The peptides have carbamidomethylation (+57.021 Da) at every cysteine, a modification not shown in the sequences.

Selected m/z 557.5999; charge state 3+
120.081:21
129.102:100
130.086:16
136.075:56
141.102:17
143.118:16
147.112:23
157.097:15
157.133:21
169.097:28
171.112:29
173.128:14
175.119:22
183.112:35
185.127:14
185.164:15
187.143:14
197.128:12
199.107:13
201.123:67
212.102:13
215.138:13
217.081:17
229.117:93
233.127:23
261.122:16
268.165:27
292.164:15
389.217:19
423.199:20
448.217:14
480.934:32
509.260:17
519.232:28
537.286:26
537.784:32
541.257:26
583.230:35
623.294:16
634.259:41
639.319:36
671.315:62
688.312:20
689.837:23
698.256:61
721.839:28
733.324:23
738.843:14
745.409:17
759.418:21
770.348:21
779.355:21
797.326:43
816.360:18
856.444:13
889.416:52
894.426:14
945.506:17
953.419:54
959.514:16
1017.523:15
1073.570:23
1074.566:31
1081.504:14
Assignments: 175.119 is y1, 423.199 is y3, 212.102 is y3++, 583.230 is y4, 698.256 is y5, 797.326 is y6, 953.419 is y8, 1081.504 is y9, 541.257 is y9++, 671.315 is y11++, 721.839 is y12++, 779.355 is y13++, 229.117 is b2, 519.232 is y4-CH4SO, 634.259 is y5-CH4SO, 733.324 is y6-CH4SO, 889.416 is y8-CH4SO, 509.260 is y9-CH4SO++, 639.319 is y11-CH4SO++, 689.837 is y12-CH4SO++, 770.348 is y13-H2O++, 856.444 is b8-H2O, 201.123 is a2, 389.217 is int PYK, 136.075 is immonium Y
Proposed peptides:
1) LDTPYKGVVDCTM[Oxidation]R (prob. 99%)
Modified residues: oxidation on M13
Molecular formula: C70H115N19O24S2
Calculated monoisotopic mass: 1669.7804 Da
Precursor error: -1.5 ppm
Intensity explained: 51%
Cleavages seen: 10 of 13
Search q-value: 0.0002
Protein match: ADP/ATP translocase (ABT, A0A2B4SFA5)
Organism: Stylophora pistillata
Order not fixed by the main ion series: P4-Y5, G7-V8, T12-M13

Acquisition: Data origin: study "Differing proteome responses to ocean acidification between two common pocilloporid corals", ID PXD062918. Sample species: Stylophora pistillata. The sample: material: whole body tissue; treatment: seawater pCO2 ~940 ppm; time: 62 days; medium: seawater at 28 C; method: Q Exactive HF, label-free. The proteins underwent trypsin digestion. Dissociation method: HCD.